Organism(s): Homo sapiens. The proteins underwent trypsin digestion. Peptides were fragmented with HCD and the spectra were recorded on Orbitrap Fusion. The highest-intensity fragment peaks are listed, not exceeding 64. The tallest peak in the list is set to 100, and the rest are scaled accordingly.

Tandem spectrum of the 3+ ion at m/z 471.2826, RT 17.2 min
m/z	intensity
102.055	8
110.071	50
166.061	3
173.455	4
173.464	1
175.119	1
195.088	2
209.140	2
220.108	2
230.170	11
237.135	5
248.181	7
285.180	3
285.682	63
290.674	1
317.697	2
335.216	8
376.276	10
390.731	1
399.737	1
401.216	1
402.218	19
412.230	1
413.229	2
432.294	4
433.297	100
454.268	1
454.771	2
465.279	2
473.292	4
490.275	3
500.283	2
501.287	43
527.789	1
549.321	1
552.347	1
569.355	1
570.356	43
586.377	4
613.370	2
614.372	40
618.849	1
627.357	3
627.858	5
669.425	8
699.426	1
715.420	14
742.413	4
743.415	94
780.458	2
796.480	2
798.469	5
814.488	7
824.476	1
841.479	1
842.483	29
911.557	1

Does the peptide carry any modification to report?
Yes, namely a TMT 6/10/11-plex tag on the N-terminus and a TMT 6/10/11-plex tag on K9.

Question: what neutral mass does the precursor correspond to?
It comes to 1410.826 Da, via (m/z − 1.00728) × 3.

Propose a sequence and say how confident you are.
[+229.1629]-GDVIEVHGK[+229.1629] - firm

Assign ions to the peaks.
- 102.055: E immonium
- 110.071: H immonium
- 195.088: internal HG
- 209.140: internal VH-CO
- 230.170: whole tag
- 237.135: internal VH
- 285.682: y3++
- 335.216: y4++
- 376.276: y1
- 390.731: y5-H2O++
- 399.737: y5++
- 402.218: b2
- 433.297: y2
- 465.279: precursor-H2O+++
- 473.292: a3
- 490.275: b7++
- 501.287: b3
- 552.347: y3-H2O
- 570.356: y3
- 586.377: a4
- 614.372: b4
- 669.425: y4
- 715.420: a5
- 743.415: b5
- 780.458: y5-H2O
- 798.469: y5
- 814.488: a6
- 824.476: b6-H2O
- 842.483: b6
- 911.557: y6